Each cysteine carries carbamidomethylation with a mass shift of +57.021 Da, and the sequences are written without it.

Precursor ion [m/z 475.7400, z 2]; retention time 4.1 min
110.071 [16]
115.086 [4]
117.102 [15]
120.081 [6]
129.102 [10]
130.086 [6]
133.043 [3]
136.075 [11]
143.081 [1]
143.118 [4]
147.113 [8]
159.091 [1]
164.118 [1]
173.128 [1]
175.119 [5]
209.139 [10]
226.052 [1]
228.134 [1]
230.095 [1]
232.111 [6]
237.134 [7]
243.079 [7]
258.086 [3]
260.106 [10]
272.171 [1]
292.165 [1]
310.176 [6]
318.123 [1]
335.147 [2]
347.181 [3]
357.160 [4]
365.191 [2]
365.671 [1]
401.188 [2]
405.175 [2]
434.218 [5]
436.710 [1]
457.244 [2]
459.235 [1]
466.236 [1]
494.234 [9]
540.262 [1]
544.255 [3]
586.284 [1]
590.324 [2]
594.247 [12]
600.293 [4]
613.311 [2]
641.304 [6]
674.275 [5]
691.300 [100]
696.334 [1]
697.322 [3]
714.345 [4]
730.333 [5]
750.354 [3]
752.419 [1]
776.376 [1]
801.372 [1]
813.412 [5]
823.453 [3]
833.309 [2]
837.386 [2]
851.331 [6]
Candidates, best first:
* HVQEFYK (99%)
Error: -0.3 ppm; Measured neutral mass: 949.465 Da
Labelled peaks:
imm. H: 110.071
imm. Y: 136.075
y1-H2O+: 129.102
a2+: 209.139
b4+: 494.234
y1+: 147.113
b2+: 237.134
b5+: 641.304
y1-NH3+: 130.086
y2+: 310.176
imm. F: 120.081
y6+: 813.412
y5+: 714.345
y5-NH3+: 697.322
b3-H2O+: 347.181
a5+: 613.311
y3+: 457.244
int. QEF: 405.175
b3+: 365.191
y5-H2O+: 696.334
y4+: 586.284
y2-H2O+: 292.165

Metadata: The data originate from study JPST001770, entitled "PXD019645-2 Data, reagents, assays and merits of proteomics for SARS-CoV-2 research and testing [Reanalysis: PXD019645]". For digestion, trypsin was used. Note that the instrument was Orbitrap Fusion Lumos.